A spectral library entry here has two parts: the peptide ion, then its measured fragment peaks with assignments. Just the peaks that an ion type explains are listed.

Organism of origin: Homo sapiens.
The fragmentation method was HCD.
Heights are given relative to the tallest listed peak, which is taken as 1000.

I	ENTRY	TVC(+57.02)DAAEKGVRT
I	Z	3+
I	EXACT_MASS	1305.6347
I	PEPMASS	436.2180
mass/charge|int|ion
133.043|78|immonium C(cam)
173.128|766|a2
201.122|96|b2
260.105|14|internal-VC(+57.02)
276.064|119|internal-C(+57.02)D
276.164|16|y2
347.100|132|internal-C(+57.02)DA
369.512|16|y10 3+
380.719|18|y7 2+
402.534|18|y11 3+
416.239|96|y8 2+
418.138|24|internal-C(+57.02)DAA
430.213|29|precursor-H2O 3+
432.257|110|y4
473.749|120|y9 2+
544.759|50|y10-H2O 2+
545.253|77|y10-NH3 2+
553.765|1000|y10 2+
560.350|115|y5
603.298|143|y11 2+
689.392|119|y6
760.428|129|y7
831.469|99|y8
946.492|77|y9
1106.533|14|y10
$$$$
Match confidence: 99%